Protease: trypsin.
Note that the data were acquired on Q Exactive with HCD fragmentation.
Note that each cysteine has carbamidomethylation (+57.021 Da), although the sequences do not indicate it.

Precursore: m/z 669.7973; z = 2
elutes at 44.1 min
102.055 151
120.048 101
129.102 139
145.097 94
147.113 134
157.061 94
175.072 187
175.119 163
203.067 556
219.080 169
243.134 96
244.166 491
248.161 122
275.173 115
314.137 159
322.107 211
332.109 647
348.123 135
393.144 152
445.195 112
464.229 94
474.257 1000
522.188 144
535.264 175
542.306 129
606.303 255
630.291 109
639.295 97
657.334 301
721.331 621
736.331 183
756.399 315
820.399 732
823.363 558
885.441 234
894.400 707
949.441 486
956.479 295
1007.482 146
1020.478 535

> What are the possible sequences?
SDELASSNMEQK
Match confidence: 99%

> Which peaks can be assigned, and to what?
mz,ion
102.06,immonium E
129.10,y1-H2O
147.11,y1
175.07,a2
203.07,b2
275.17,y2
332.11,b3
445.20,b4
736.33,y6
823.36,y7
894.40,y8
1007.48,y9

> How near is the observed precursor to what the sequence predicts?
The calculated m/z is 669.7957, so the error is +2.3 ppm.

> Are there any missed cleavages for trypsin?
None present.

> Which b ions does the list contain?
b2, b3 and b4.